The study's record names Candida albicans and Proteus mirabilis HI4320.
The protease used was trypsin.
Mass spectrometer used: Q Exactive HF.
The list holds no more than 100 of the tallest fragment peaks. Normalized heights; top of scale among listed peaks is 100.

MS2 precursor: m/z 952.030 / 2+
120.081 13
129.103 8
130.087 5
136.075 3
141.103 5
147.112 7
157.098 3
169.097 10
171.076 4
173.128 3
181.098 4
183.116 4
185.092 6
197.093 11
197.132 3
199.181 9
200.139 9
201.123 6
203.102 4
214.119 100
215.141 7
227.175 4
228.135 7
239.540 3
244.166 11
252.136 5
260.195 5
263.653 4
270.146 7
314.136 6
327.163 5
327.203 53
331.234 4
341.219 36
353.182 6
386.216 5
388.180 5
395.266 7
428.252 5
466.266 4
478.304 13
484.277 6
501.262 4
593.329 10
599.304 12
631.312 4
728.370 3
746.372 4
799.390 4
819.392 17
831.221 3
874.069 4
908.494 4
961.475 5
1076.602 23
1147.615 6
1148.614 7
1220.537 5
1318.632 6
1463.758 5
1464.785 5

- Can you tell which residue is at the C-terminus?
  K, lysine.

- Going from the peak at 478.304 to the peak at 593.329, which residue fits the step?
  Spacing 115.025 -> aspartate (D), residue mass 115.027.

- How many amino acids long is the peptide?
  18 amino acid residues.

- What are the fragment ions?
  * 120.081 = Imm-F
* 129.103 = y_1-H2O
* 130.087 = y_1-NH3
* 141.103 = int. AP-CO
* 147.112 = y_1
* 169.097 = int. AP
* 185.092 = int. TT-H2O
* 197.093 = b_2-NH3
* 199.181 = int. LI-CO
* 200.139 = int. NL-CO
* 203.102 = int. TT
* 214.119 = b_2
* 215.141 = int. IT
* 227.175 = int. LI
* 228.135 = int. NL
* 252.136 = int. PAT-H2O
* 260.195 = y_2
* 270.146 = int. PAT
* 327.203 = b_3
* 331.234 = y_3
* 341.219 = int. NLI
* 388.180 = int. TSQA
* 478.304 = y_4
* 484.277 = int. PATTI
* 593.329 = y_5
* 599.304 = int. PATTID
* 908.494 = y_8
* 1076.602 = y_10
* 1147.615 = y_11
* 1148.614 = y_11 isotope
* 1463.758 = y_14

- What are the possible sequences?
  {"VNLITSQAPATTIDFALK": 0.99}

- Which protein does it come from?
  DJ-1/PfpI family protein (thiJ, B4EU38, Proteus mirabilis), residues 151 to 168.

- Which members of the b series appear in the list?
  b2 and b3.